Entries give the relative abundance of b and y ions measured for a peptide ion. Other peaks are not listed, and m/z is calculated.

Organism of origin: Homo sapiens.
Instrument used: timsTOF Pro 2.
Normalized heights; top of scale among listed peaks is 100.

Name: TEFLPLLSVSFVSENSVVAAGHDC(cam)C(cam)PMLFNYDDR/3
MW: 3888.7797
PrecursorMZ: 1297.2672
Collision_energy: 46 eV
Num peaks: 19
378.166 100 b3
491.250 33 b4
588.303 22 b5
682.279 15 y5
701.387 47 b6
814.471 55 b7
901.503 10 b8
935.869 38 y15++
971.387 21 y16++
1020.922 39 y17++
1070.456 38 y18++
1087.603 17 b10
1170.525 9 y9
1170.993 28 y20++
1279.031 33 y22++
1328.565 28 y23++
1402.099 4 y24++
1445.615 31 y25++
1604.761 15 b29++

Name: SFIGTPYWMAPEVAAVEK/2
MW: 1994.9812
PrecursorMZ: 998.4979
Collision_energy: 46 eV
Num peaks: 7
276.155 47 y2
348.192 83 b3
506.261 100 b5
766.377 94 b7
842.462 98 y8
952.456 21 b8
1044.539 10 y10

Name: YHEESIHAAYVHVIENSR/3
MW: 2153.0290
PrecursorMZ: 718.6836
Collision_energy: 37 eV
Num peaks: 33
301.130 68 b2
376.194 30 y3
427.728 37 y7++
430.172 32 b3
448.698 30 b7++
477.262 34 y8++
484.217 37 b8++
505.237 32 y4
519.736 100 b9++
559.215 38 b4
594.312 40 y10++
618.321 27 y5
629.831 38 y11++
646.247 25 b5
650.801 47 b11++
698.360 36 y12++
717.389 45 y6
719.331 43 b12++
754.902 43 y13++
759.331 9 b6
798.418 27 y14++
825.407 3 b14++
854.448 41 y7
862.939 20 y15++
927.461 38 y16++
946.950 3 b16++
953.516 44 y8
967.427 17 b8
1038.464 23 b9
1116.580 20 y9
1187.617 22 y10
1201.527 21 b10
1300.596 3 b11

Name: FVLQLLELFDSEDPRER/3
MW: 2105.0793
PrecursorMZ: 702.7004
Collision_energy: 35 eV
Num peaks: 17
247.144 17 b2
360.228 26 b3
557.315 18 y4
575.760 31 y9++
601.371 14 b5
632.302 22 y10++
672.342 17 y5
696.823 22 y11++
714.455 21 b6
753.365 37 y12++
801.385 24 y6
809.907 100 y13++
873.936 23 y14++
888.417 30 y7
930.479 24 y15++
980.013 22 y16++
1003.444 5 y8

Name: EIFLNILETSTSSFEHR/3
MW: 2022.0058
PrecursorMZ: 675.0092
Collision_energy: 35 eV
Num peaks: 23
243.134 50 b2
312.178 47 y2
390.202 56 b3
441.220 47 y3
503.286 53 b4
526.244 72 y9++
588.289 45 y4
590.765 65 y10++
617.329 44 b5
647.307 77 y11++
675.321 62 y5
703.849 48 y12++
730.413 89 b6
760.871 33 y13++
762.353 30 y6
817.413 31 y14++
863.401 55 y7
890.947 60 y15++
950.433 50 y8
1051.480 100 y9
1180.523 27 y10
1293.607 26 y11
1406.691 20 y12

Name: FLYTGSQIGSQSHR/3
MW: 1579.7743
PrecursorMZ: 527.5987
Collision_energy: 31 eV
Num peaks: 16
392.707 75 y7++
399.210 25 y3
500.252 64 y9++
527.268 70 y4
528.763 56 y10++
579.286 44 y11++
582.292 43 b5
614.300 24 y5
660.818 36 y12++
671.322 100 y6
784.406 83 y7
910.467 30 b8
912.465 32 y8
999.497 18 y9
1056.518 21 y10
1157.566 5 y11